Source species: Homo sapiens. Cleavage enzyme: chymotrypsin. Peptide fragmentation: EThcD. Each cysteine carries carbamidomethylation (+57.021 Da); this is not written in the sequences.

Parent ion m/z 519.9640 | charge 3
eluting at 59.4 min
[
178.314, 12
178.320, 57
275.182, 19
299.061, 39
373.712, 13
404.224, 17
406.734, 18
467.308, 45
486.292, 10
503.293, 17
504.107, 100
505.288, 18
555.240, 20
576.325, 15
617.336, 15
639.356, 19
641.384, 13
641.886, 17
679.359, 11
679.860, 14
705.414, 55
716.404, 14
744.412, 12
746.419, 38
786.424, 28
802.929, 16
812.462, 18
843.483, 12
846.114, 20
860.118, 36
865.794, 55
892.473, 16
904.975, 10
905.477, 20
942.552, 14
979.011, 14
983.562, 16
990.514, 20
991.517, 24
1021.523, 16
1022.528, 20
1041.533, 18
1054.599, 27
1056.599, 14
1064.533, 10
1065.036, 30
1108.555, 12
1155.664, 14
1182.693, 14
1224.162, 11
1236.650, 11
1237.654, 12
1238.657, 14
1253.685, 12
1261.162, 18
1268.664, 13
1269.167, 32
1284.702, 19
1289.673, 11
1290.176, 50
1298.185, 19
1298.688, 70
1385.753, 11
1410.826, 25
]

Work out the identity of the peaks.
y7: 746.419
y7++: 373.712
z4: 505.288
z5 +A: 576.325
z8 +LPG: 843.483
z9 +V: 942.552
z10 +N: 1056.599
z11 +V: 1155.664
z12 +E: 1284.702
z13 +T: 1385.753
b7: 812.462
b7++: 406.734
c2 +RT: 275.182
c3 +E: 404.224
c4 +V: 503.293
c5 +N: 617.336
c6 +V: 716.404
c9 +LPG: 983.562
c10 +A: 1054.599
c11 +K: 1182.693
c12++ +V: 641.384
c13++ +Q: 705.414
c12++ isotope: 641.886

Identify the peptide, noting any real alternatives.
RTEVNVLPGAKVQF
Reliability: 0.99

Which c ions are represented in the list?
c2, c3, c4, c5, c6, c9, c10, c11, c12 and c13.